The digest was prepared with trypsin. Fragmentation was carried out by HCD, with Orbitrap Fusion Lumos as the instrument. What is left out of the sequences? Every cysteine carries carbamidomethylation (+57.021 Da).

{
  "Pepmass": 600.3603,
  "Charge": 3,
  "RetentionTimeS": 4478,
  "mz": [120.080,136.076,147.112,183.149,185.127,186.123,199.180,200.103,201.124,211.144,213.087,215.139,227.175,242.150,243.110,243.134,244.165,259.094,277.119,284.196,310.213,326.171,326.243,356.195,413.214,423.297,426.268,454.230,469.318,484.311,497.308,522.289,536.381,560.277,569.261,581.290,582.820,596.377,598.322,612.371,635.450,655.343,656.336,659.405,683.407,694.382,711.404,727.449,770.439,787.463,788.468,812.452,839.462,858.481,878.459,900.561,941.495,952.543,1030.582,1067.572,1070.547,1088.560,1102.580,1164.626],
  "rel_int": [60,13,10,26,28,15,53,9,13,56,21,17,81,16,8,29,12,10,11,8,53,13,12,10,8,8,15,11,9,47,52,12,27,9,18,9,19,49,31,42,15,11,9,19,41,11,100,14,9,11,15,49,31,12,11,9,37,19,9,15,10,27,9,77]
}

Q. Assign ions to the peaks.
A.
ion	m/z
y1	185.127
y3	426.268
y4	497.308
y5	596.377
y6	711.404
y7	839.462
y8	952.543
y9	1067.572
y10	1164.626
y10^2	582.820
b2	227.175
b3	326.243
b4	423.297
b5	536.381
b6	635.450
y6-NH3	694.382
a2	199.180
internal PL-CO	183.149
internal AQ	200.103
internal PL	211.144
internal PD	213.087
internal LQ	242.150
internal LVP	310.213
internal PDL	326.171
internal PDLQ	454.230
internal PLVPD	522.289
internal PDLQD	569.261

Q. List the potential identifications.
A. LLVPLVPDLQDVAQLR(+10)
Reliability: 99%
Other possibilities: n/a

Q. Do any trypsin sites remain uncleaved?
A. Zero.

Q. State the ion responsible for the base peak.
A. m/z: 711.404 | Ion: y6 | Description: the last 6 residues (DVAQLR), charge 1+

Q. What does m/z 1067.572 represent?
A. The m/z 1067.572 peak is y9, meaning the last 9 residues (DLQDVAQLR), charge 1+.

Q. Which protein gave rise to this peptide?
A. Extended synaptotagmin-1 (ESYT1, Q9BSJ8), residues 308 to 323.